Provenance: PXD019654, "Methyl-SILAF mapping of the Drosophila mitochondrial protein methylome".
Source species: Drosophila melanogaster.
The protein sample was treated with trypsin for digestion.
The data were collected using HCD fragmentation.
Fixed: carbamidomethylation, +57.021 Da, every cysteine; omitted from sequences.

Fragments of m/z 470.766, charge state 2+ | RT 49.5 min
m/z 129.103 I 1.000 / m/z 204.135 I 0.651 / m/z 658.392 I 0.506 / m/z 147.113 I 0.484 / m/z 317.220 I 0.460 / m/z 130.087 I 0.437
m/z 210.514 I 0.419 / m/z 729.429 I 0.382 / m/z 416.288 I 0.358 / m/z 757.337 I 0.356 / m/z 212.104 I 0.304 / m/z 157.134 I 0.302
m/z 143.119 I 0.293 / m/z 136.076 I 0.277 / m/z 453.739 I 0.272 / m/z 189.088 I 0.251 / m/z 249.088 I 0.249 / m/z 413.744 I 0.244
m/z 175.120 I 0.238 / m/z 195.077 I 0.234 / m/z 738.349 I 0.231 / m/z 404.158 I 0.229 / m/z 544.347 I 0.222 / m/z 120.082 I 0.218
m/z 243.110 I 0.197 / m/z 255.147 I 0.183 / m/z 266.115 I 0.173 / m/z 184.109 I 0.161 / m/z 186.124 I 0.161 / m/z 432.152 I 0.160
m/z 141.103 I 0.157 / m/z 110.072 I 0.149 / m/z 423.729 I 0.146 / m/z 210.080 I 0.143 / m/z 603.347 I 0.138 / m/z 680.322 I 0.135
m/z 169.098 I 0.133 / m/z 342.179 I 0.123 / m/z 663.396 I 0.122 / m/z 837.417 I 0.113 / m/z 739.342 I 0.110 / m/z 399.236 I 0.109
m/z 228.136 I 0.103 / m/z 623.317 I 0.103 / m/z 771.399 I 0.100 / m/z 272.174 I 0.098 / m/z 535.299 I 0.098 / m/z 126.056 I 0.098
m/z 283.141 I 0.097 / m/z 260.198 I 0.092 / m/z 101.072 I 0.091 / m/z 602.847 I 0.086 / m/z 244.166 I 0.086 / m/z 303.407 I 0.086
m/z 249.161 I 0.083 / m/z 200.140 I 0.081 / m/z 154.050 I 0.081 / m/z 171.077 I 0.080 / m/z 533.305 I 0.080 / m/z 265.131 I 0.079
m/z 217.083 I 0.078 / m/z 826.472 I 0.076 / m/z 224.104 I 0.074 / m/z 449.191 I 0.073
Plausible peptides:
- NPANGAVIGK, near certain, 99%
Mods: none; Matched intensity: 51%; Bonds covered: 9 of 9; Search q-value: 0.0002; From protein: Succinate-semialdehyde dehydrogenase (Ssadh, Q9VBP6); Organism: Drosophila melanogaster
Peak annotations: y1-H2O (129.10) | y1-NH3 (130.09) | y1 (147.11) | a2 (184.11) | y2-H2O (186.12) | b2-NH3 (195.08) | y2 (204.14) | b2 (212.10) | int. GAV (228.14) | int. ANG (243.11) | y5^2 (244.17) | a3 (255.15) | b3-H2O (265.13) | b3-NH3 (266.12) | b3 (283.14) | y3 (317.22) | int. NGAV (342.18) | y9^2 (413.74) | y4 (416.29) | y6 (544.35) | y7 (658.39) | y8 (729.43)